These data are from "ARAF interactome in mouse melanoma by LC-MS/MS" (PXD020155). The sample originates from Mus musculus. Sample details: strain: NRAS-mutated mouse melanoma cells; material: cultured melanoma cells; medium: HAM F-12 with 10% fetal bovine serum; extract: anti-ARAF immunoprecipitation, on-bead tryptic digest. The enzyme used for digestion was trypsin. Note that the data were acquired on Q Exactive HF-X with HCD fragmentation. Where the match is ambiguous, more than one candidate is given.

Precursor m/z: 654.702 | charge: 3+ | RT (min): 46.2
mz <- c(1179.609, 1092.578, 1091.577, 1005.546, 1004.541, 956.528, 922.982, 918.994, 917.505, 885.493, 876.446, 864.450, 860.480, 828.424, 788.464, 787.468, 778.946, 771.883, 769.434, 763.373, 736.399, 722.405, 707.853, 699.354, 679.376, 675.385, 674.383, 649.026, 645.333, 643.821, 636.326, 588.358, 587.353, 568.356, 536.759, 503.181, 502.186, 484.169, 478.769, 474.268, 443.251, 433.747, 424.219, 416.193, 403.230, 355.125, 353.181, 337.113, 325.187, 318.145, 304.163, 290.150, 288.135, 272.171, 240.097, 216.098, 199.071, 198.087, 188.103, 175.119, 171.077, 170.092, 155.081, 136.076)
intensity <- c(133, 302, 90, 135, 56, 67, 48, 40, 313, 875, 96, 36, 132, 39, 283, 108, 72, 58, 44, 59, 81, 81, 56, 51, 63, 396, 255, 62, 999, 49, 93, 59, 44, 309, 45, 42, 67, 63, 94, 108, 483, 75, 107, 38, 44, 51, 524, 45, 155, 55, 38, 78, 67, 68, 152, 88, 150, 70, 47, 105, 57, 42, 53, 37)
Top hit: KNYIFLRNAAEELKPR
Probability: 0.90
PTMs: none | Elemental formula: C89H144N26O24 | Calculated mass: 1961.0847 Da | Bond coverage: 6 of 15 | Protein match: mRNA export factor (Rae1, Q8C570) | Protein's organism: Mus musculus | Residues whose order the peaks leave open: F5-K14
What each peak is: 136.076 is Y immonium | 175.119 is y1 | 272.171 is y2 | 424.219 is YIF internal | 649.026 is prec-NH3+++ | 722.405 is y12++ | 778.946 is y13++ | 860.480 is y14++ | 885.493 is b15-H2O++ | 917.505 is y15++
Further peaks fit a co-eluting peptide: QSSSEISLAVER [z=2] - 216.098 is b2 | 304.163 is y2 | 403.230 is y3 | 474.268 is y4 | 587.353 is y5 | 674.383 is y6 | 787.468 is y7